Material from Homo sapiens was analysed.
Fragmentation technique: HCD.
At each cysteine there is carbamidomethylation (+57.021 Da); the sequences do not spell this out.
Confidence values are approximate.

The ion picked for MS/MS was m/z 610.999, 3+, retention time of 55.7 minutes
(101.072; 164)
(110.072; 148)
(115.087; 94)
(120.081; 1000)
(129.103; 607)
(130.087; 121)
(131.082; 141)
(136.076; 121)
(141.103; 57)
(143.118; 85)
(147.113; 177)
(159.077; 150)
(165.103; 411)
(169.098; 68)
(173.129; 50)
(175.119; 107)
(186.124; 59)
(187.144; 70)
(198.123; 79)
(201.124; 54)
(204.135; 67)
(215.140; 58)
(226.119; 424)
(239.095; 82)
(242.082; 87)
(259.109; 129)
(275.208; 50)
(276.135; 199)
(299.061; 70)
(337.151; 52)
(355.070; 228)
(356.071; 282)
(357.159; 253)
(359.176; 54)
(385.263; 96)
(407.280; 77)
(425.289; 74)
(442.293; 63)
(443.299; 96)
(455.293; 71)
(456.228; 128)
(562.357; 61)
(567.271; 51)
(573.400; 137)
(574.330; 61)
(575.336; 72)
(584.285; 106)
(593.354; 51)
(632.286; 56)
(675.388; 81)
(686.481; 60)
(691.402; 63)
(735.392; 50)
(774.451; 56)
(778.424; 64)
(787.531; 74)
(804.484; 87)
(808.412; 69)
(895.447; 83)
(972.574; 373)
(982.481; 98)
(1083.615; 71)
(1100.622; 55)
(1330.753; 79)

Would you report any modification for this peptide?
No modifications to list.

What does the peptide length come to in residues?
The peptide has 16 residues.

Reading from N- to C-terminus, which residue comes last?
Residue: lysine (K).

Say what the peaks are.
| m/z | ion |
|---|---|
| 147.113 | y1 |
| 275.208 | y2 |
| 562.357 | y5 |
| 691.402 | y6 |
| 804.484 | y7 |
| 972.574 | y9 |
| 1100.622 | y10 |
| 1330.753 | y12 |
| 778.424 | y14(2+) |
| 276.135 | b2 |
| 632.286 | b5 |
| 129.103 | y1-H2O |
| 130.087 | y1-NH3 |
| 1083.615 | y10-NH3 |
| 259.109 | b2-NH3 |
| 357.159 | int(PQM) |
| 359.176 | int(QMV) |
| 456.228 | int(PQMV) |
| 584.285 | int(PQMVQ) |
| 101.072 | immonium Q |
| 120.081 | immonium F |

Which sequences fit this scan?
FQPQMVQPALESSLKK (prob. 99%)

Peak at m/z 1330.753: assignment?
Ion: y12. m/z: 1330.753. Corresponds to the last 12 residues (MVQPALESSLKK), charge 1+.

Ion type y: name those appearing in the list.
y1, y2, y5, y6, y7, y9, y10, y12 and y14.

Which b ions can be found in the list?
b2 and b5.